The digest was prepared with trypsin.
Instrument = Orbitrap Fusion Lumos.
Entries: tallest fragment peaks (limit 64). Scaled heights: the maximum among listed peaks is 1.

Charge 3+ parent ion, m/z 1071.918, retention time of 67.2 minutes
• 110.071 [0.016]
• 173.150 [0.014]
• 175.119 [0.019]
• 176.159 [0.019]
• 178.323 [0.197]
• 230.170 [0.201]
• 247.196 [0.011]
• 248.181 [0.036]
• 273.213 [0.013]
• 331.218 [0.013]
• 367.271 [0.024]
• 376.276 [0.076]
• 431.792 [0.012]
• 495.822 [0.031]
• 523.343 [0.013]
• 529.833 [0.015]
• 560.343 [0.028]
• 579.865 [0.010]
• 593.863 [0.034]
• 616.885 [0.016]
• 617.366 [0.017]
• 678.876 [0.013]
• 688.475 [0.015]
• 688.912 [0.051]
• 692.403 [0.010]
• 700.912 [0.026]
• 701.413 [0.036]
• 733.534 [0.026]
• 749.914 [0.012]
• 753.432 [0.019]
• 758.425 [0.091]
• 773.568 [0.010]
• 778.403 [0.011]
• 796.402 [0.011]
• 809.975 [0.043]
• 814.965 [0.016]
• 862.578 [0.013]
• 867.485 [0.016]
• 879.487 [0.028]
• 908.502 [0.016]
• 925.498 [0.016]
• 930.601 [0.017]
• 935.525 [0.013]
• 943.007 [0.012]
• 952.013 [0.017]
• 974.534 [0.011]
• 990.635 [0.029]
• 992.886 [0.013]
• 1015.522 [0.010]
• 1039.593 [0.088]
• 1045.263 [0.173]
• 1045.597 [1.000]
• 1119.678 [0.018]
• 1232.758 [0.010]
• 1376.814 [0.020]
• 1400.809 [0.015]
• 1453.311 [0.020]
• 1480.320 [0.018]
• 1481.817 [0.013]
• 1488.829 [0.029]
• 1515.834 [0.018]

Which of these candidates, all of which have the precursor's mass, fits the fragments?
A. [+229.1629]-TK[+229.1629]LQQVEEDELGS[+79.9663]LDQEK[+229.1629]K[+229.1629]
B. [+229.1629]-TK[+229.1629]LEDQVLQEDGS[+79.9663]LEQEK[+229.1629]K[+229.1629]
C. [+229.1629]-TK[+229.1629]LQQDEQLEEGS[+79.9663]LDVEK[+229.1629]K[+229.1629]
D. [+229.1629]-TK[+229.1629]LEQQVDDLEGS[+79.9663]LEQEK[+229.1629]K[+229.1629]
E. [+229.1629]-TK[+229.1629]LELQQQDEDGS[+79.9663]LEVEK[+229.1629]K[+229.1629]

Chosen: D ([+229.1629]-TK[+229.1629]LEQQVDDLEGS[+79.9663]LEQEK[+229.1629]K[+229.1629]). Tally of matched b and y ions: 9 for A, 15 for B, 8 for C, 22 for D and 8 for E.

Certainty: very strong
Annotation: 230.170 -> cleaved tag, 758.425 -> b9++, 376.276 -> y1, 701.413 -> b8++ 13C, 593.863 -> b6++, 495.822 -> y4++, 990.635 -> y4, 879.487 -> b11++, 560.343 -> y5++, 733.534 -> y2, 700.912 -> b8++, 367.271 -> y2++, 1119.678 -> y5, 1515.834 -> b9, 930.601 -> b4, 616.885 -> y6++, 814.965 -> b10++, 529.833 -> b5++, 1400.809 -> b8, 688.475 -> b2, 331.218 -> b1, 862.578 -> y3, 431.792 -> y3++, 749.914 -> b9-NH3++, 773.568 -> a3, 1232.758 -> y6, 692.403 -> b8-NH3++